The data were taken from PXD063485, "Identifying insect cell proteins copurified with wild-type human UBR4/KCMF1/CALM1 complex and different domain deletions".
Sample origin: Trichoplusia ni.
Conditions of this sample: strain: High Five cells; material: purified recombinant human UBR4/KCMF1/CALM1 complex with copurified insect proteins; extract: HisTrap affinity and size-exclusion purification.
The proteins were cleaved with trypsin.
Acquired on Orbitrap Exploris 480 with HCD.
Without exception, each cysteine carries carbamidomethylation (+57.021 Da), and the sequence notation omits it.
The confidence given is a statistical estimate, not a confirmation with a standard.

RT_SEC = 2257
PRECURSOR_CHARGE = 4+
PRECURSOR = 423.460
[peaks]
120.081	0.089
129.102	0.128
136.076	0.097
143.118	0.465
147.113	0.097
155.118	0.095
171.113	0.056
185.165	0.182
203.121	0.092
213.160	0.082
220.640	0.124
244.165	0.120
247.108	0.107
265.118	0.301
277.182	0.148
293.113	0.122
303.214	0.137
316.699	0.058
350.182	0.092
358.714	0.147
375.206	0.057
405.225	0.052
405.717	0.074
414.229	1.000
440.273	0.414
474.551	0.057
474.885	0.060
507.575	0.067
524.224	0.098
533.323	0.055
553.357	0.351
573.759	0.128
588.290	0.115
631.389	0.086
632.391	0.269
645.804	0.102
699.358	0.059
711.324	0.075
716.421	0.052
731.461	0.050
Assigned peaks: 147.113 is y1; 244.165 is y2; 375.206 is y3; 588.290 is y10^2; 645.804 is y11^2; 711.324 is y12^2; 474.551 is y12^3; 507.575 is y13^3; 171.113 is b2; 129.102 is y1-H2O; 143.118 is a2; 474.885 is y12^3 13C
Putative peptide: GLVMDHGTRHPDMPK, secure, 99%
Modified residues: none; Bonds covered: 7 of 14; Source protein: T-complex protein 1 subunit zeta (LOC113496326, A0A7E5VT10); Protein positions: 209-223; Neutral mass: 1689.811 Da; Order taken from the database: G1-L2, H6-D12